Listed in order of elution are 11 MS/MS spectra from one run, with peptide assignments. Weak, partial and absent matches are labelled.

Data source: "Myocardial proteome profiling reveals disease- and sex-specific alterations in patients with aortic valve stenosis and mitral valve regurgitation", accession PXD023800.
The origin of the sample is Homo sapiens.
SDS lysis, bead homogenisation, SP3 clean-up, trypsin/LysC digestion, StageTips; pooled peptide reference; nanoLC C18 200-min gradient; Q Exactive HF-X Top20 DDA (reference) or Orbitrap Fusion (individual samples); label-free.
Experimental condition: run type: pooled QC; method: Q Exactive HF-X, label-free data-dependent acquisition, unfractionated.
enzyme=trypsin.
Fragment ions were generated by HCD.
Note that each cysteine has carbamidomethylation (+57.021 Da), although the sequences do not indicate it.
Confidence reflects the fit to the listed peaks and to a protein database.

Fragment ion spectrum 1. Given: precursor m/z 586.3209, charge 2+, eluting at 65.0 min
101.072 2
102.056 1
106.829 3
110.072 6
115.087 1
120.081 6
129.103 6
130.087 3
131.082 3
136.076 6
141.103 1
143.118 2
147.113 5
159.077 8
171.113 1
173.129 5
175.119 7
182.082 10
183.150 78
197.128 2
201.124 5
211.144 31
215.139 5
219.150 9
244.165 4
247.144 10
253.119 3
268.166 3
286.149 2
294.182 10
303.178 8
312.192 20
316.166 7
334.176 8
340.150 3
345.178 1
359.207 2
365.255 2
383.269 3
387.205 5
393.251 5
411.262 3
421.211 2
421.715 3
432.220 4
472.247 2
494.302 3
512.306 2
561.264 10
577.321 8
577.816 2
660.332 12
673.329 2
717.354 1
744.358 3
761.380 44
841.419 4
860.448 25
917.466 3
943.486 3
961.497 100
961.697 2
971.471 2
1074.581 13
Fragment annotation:
m/z 175.119: y1
m/z 303.178: y2
m/z 432.220: y3
m/z 561.264: y4
m/z 660.332: y5
m/z 761.380: y6
m/z 860.448: y7
m/z 961.497: y8
m/z 1074.581: y9
m/z 211.144: b2
m/z 312.192: b3
m/z 411.262: b4
m/z 512.306: b5
m/z 286.149: y2-NH3
m/z 744.358: y6-NH3
m/z 943.486: y8-H2O
m/z 472.247: y8-H2O++
m/z 294.182: b3-H2O
m/z 393.251: b4-H2O
m/z 494.302: b5-H2O
m/z 183.150: a2
m/z 173.129: int TV-CO
m/z 197.128: int IT-H2O
m/z 201.124: int TV
m/z 215.139: int IT
m/z 101.072: imm. Q
m/z 102.056: imm. E
First choice: PITVTVEEQR (confident, 99%)
Backbone bonds with an ion: 9 of 9; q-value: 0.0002; Species: Homo sapiens

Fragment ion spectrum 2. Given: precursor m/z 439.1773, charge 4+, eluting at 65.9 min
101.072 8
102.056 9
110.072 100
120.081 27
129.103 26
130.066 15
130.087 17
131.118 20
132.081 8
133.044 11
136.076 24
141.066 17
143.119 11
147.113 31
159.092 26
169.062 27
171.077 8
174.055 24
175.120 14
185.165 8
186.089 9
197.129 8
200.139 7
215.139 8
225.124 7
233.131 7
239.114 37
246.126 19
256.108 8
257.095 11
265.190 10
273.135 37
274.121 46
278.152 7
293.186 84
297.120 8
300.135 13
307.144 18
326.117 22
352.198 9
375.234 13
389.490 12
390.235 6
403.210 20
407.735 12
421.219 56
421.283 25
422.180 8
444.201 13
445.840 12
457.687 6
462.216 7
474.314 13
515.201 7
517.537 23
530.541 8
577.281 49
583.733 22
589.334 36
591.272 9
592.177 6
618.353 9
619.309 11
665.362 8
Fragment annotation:
m/z 147.113: y1
m/z 307.144: y2
m/z 444.201: y3
m/z 591.272: y4
m/z 457.687: y6++
m/z 515.201: y7++
m/z 583.733: y8++
m/z 389.490: y8+++
m/z 129.103: y1-H2O
m/z 130.087: y1-NH3
m/z 169.062: b2-H2O
m/z 297.120: b3-H2O
m/z 102.056: a1
m/z 101.072: imm. Q
m/z 110.072: imm. H
m/z 120.081: imm. F
m/z 133.044: imm. C(cam)
m/z 136.076: imm. Y
m/z 159.092: imm. W
First choice: EGQSWHDYCFHCK (confident, 99%)
Backbone bonds with an ion: 7 of 12; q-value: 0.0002

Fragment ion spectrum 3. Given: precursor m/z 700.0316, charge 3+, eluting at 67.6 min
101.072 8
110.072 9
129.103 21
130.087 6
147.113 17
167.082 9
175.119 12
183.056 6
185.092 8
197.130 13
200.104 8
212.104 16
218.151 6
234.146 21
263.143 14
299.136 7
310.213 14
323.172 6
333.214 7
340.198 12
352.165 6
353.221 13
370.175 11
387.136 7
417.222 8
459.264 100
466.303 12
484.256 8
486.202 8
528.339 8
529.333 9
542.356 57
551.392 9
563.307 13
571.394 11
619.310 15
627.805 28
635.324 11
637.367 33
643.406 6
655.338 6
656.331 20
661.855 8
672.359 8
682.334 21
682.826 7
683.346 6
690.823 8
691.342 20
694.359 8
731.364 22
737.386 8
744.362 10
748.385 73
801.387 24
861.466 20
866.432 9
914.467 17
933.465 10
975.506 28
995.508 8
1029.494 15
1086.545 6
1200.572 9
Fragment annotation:
m/z 147.113: y1
m/z 234.146: y2
m/z 333.214: y3
m/z 563.307: y5
m/z 748.385: y7
m/z 861.466: y8
m/z 975.506: y9
m/z 682.826: y13++
m/z 731.364: y14++
m/z 212.104: b2
m/z 340.198: b3
m/z 637.367: b6
m/z 995.508: b10
m/z 619.310: b12++
m/z 129.103: y1-H2O
m/z 130.087: y1-NH3
m/z 1086.545: y10-NH3
m/z 323.172: b3-NH3
m/z 694.359: p-NH3+++
m/z 101.072: imm. Q
First choice: PNKPSLPSSSQNLGQTEVSK (confident, 99%)
Backbone bonds with an ion: 12 of 19; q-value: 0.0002; Species: Homo sapiens

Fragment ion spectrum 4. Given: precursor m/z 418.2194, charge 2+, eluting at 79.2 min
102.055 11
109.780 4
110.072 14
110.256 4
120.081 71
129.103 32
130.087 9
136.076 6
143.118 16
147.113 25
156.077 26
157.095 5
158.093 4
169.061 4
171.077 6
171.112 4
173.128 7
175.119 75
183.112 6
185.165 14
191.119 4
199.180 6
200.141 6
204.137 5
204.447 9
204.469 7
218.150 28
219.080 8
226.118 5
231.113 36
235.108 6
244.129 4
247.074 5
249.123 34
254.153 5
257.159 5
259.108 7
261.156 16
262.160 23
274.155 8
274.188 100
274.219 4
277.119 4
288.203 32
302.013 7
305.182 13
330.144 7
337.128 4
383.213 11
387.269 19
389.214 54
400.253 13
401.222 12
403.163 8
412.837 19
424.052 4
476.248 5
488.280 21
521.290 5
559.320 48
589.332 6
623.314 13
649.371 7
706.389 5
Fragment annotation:
m/z 175.119: y1
m/z 274.188: y2
m/z 389.214: y3
m/z 488.280: y4
m/z 559.320: y5
m/z 706.389: y6
m/z 277.119: b2
m/z 158.093: y1-NH3
m/z 257.159: y2-NH3
m/z 259.108: b2-H2O
m/z 330.144: b3-H2O
m/z 102.055: a1
m/z 249.123: a2
m/z 143.118: int AV-CO
m/z 171.112: int AV
m/z 120.081: imm. F
First choice: EFAVDVR (confident, 99%)
Backbone bonds with an ion: 6 of 6; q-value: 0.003; Species: Homo sapiens

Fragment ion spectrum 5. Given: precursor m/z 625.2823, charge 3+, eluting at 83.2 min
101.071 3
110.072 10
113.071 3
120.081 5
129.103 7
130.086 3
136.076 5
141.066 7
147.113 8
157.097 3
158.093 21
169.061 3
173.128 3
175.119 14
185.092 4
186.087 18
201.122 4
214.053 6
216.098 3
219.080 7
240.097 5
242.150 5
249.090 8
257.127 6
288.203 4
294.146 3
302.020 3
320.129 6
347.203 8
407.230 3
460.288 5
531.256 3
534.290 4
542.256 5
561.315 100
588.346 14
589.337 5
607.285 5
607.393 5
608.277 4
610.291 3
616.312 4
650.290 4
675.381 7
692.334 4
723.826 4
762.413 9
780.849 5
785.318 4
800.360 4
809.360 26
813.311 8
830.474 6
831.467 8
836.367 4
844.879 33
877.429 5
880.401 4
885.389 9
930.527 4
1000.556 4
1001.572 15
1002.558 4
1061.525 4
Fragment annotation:
m/z 175.119: y1
m/z 347.203: y3
m/z 460.288: y4
m/z 588.346: y6
m/z 675.381: y7
m/z 762.413: y8
m/z 877.429: y9
m/z 1061.525: y11
m/z 650.290: y13++
m/z 723.826: y14++
m/z 780.849: y15++
m/z 809.360: y16++
m/z 844.879: y17++
m/z 880.401: y18++
m/z 186.087: b2
m/z 257.127: b3
m/z 813.311: b8
m/z 800.360: y16-H2O++
m/z 836.367: y17-NH3++
m/z 169.061: b2-NH3
m/z 240.097: b3-NH3
m/z 158.093: a2
m/z 785.318: a8
m/z 157.097: int PS-CO
m/z 185.092: int PS
m/z 216.098: int SGA
m/z 242.150: int GAI
m/z 120.081: imm. F
First choice: NAAGNFSEPSDSSGAITAR plus a sodium ion in place of a proton (+21.982 Da), site not determined (fairly confident, 90%)
Species: Homo sapiens

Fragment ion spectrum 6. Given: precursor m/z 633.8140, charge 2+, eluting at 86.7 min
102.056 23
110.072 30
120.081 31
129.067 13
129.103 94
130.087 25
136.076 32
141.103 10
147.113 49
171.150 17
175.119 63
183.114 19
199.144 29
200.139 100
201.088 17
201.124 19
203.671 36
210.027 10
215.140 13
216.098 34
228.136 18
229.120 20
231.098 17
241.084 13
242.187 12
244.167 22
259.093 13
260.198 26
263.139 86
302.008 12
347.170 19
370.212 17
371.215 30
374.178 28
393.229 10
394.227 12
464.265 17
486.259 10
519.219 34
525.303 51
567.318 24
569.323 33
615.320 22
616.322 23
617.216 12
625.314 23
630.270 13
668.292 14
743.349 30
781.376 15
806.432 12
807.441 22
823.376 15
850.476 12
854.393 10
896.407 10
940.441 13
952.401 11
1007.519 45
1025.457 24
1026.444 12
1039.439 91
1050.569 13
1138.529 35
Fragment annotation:
m/z 147.113: y1
m/z 668.292: y5
m/z 781.376: y6
m/z 896.407: y7
m/z 1025.457: y8
m/z 1138.529: y9
m/z 242.187: b2
m/z 486.259: b4
m/z 129.103: y1-H2O
m/z 130.087: y1-NH3
m/z 347.170: y2-H2O
m/z 102.056: imm. E
First choice: KLEDLSSEW[+31.9898]K (tentative, 40%)

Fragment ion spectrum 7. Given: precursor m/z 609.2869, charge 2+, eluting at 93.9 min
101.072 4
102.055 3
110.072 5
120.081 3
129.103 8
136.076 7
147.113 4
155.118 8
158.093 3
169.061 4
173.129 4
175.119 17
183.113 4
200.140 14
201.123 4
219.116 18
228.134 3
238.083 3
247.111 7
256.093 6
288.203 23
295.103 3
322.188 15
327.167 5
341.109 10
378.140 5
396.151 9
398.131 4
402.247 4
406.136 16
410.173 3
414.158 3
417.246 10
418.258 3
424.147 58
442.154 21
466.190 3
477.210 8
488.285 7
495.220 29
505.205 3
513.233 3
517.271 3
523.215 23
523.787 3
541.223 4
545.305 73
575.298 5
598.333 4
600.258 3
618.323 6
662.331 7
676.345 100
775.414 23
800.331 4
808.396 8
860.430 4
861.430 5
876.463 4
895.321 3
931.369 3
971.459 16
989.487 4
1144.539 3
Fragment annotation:
m/z 175.119: y1
m/z 402.247: y4
m/z 517.271: y5
m/z 618.323: y6
m/z 808.396: y7
m/z 971.459: y8
m/z 247.111: b2
m/z 410.173: b3
m/z 600.258: b4
m/z 158.093: y1-NH3
m/z 183.113: b2-CH4SO
m/z 219.116: a2
m/z 136.076: imm. Y
First choice: M[+15.9949]VYW[+3.9949]TDVAGR (tentative, 40%)

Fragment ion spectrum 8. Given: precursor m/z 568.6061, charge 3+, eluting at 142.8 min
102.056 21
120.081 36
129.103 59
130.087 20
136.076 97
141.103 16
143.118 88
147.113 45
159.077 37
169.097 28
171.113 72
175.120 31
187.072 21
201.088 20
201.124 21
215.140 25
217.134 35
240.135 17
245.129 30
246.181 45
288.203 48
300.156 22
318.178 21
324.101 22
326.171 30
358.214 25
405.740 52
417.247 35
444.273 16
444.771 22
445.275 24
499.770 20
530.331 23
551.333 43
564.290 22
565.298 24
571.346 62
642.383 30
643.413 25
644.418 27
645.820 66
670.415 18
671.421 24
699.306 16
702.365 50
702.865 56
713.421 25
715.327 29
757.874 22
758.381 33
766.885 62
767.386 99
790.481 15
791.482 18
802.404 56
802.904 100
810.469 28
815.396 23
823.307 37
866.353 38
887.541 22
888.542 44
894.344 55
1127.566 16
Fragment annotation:
m/z 147.113: y1
m/z 246.181: y2
m/z 571.346: y5
m/z 642.383: y6
m/z 713.421: y7
m/z 810.469: y8
m/z 405.740: y8++
m/z 187.072: b2
m/z 823.307: b8
m/z 894.344: b9
m/z 129.103: y1-H2O
m/z 130.087: y1-NH3
m/z 159.077: a2
m/z 866.353: a9
m/z 102.056: imm. E
First choice: DADAEIEGAPAAPLDVK and a sodium ion in place of a proton (+21.982 Da), position not fixed by the fragments (fairly confident, 90%)
Species: Homo sapiens

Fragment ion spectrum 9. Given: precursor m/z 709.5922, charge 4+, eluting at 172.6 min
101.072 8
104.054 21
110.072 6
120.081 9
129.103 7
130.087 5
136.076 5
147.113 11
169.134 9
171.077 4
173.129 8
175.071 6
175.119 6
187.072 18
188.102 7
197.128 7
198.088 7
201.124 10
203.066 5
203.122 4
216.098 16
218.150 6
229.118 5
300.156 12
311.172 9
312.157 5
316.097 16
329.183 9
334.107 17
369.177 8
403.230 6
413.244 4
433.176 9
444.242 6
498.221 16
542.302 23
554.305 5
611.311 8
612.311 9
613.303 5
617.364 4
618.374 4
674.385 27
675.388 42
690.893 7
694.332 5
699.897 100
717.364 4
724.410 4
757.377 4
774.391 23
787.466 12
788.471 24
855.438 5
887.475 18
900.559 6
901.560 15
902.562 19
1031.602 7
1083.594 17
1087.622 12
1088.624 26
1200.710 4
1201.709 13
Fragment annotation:
m/z 175.119: y1
m/z 554.305: y4
m/z 717.364: y5
m/z 774.391: y6
m/z 887.475: y7
m/z 444.242: y7++
m/z 1083.594: y9
m/z 542.302: y9++
m/z 757.377: y14++
m/z 855.438: y16++
m/z 203.066: b2
m/z 334.107: b3
m/z 433.176: b4
m/z 316.097: b3-H2O
m/z 175.071: a2
m/z 311.172: int PVN
m/z 101.072: imm. Q
m/z 104.054: imm. M
m/z 110.072: imm. H
m/z 136.076: imm. Y
First choice: DSMVIQWHEPVNN[+0.9840]GGSPVIGYHLER (leaning, 70%) or DSMVIQWHEPVN[+0.9840]NGGSPVIGYHLER (doubtful, 15%)
Species: Homo sapiens

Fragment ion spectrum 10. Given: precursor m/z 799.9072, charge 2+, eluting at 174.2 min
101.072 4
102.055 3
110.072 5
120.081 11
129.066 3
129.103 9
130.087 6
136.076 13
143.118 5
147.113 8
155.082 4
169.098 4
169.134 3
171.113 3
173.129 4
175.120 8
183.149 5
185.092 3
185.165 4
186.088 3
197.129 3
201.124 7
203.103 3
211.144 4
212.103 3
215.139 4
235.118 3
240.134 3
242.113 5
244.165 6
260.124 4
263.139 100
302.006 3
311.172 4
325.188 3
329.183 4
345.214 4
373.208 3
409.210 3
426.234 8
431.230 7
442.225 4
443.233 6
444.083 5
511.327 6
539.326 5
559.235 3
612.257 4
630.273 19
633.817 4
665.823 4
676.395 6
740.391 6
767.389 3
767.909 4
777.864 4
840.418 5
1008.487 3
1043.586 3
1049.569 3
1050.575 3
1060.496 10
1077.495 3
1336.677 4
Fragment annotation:
m/z 263.139: y2
m/z 431.230: y4
m/z 1060.496: y11
m/z 215.139: b2
m/z 329.183: b3
m/z 426.234: b4
m/z 1336.677: b14
m/z 197.129: b2-H2O
m/z 311.172: b3-H2O
m/z 409.210: b4-NH3
m/z 169.098: int PA
m/z 183.149: int PL-CO
m/z 211.144: int PL
m/z 212.103: int NP
m/z 240.134: int PAA
m/z 325.188: int NPL
m/z 120.081: imm. F
First choice: ITNPLPAASSTDPAPF (fairly confident, 85%)
Backbone bonds with an ion: 6 of 15; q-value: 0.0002; Species: Homo sapiens

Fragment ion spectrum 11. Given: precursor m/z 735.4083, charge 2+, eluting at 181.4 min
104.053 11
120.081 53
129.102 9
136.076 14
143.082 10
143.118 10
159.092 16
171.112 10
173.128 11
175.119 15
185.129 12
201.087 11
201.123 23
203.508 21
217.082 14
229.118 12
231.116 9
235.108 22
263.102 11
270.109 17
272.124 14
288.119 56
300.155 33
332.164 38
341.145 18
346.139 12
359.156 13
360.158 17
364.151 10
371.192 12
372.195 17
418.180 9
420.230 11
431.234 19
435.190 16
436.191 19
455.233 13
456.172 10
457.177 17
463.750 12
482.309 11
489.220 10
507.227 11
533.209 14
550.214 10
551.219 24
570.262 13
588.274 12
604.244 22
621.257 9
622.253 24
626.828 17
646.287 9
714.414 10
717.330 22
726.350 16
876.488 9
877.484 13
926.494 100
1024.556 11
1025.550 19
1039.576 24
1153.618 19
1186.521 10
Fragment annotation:
m/z 175.119: y1
m/z 926.494: y8
m/z 463.750: y8++
m/z 1039.576: y9
m/z 201.123: b2
m/z 332.164: b3
m/z 431.234: b4
m/z 455.233: y8-NH3++
m/z 626.828: y11-NH3++
m/z 173.128: a2
m/z 104.053: imm. M
First choice: SLMVLPLVEEPSR (tentative, 60%)